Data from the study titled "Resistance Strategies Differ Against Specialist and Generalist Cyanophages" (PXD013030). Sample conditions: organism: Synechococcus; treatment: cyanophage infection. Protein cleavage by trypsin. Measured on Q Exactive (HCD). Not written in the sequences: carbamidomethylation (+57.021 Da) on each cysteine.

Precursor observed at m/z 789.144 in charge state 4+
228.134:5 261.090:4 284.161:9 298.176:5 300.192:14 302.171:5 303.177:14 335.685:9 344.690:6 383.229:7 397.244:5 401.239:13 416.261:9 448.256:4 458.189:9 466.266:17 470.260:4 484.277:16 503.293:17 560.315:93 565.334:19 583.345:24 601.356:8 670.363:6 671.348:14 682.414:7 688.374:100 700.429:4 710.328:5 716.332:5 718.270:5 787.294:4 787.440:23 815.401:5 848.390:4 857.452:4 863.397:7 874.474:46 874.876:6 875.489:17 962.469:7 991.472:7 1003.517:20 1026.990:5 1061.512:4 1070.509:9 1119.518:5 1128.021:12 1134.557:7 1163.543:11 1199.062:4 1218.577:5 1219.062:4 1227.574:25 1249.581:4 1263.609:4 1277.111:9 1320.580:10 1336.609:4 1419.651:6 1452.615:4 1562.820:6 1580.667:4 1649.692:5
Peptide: SVITTVVGAADSASRFPSASDMESVQGSIQR, 99%
Molecular formula: C131H217N39O49S | Explained intensity: 79% | Backbone bonds with an ion: 22 of 30 | Order not shown by the fragments: S1-I3, T5-V6, S14-F16, P17-A19, Q30-R31
Annotation: 228.134 = internal VQ; 261.090 = internal ME; 284.161 = internal TTV-H2O; 300.192 = b3; 302.171 = internal TTV; 303.177 = y2; 335.685 = y6-H2O(2+); 344.690 = y6(2+); 383.229 = b4-H2O; 401.239 = b4; 416.261 = y3; 458.189 = internal PSASD; 484.277 = b5-H2O; 503.293 = y4; 560.315 = y5; 583.345 = b6-H2O; 601.356 = b6; 670.363 = y6-H2O; 671.348 = y6-NH3; 682.414 = b7-H2O; 688.374 = y6; 700.429 = b7; 787.440 = y7; 857.452 = y8-NH3; 874.474 = y8; 991.472 = y18(2+); 1003.517 = y9; 1026.990 = y19(2+); 1061.512 = y20-H2O(2+); 1070.509 = y20(2+); 1119.518 = y21-NH3(2+); 1128.021 = y21(2+); 1134.557 = y10; 1163.543 = y22(2+); 1199.062 = y23(2+); 1219.062 = y24-NH3(2+); 1227.574 = y24(2+); 1249.581 = y11; 1277.111 = y25(2+); 1336.609 = y12; 1562.820 = b16